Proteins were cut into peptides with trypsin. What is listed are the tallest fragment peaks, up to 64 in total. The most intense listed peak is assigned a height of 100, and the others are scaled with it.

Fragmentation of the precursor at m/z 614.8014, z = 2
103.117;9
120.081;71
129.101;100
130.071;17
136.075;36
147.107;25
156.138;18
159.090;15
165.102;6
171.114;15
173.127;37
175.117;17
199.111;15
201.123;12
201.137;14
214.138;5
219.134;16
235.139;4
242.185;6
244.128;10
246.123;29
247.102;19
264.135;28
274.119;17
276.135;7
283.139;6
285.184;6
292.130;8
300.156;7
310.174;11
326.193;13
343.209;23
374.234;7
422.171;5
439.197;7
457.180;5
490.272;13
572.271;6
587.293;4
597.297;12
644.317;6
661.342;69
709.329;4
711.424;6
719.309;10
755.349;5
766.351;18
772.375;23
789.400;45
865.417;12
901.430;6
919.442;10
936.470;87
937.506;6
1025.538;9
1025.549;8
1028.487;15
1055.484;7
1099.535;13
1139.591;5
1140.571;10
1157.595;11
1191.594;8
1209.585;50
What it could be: {"SLYVGHFDYK": "good"}
PTMs: none
Molecular formula: C59H81N13O16
Monoisotopic mass: 1227.5924 Da
Error: -3.4 ppm
Intensity explained: 29%
Backbone bonds with an ion: 6 of 9
Observed mass: 1227.588 Da
Peaks accounted for:
120.08,immonium F
129.10,y1-H2O
136.08,immonium Y
173.13,a2
201.12,b2
310.17,y2
457.18,int. GHFD
572.27,y4
709.33,y5
766.35,y6
865.42,y7
1028.49,y8
Probable co-eluting peptide: QYFQGNFPAR (2+), giving b2 292.13, y3 343.21, b3 439.20, y6 661.34, y7 789.40, y8 936.47, y9 1099.54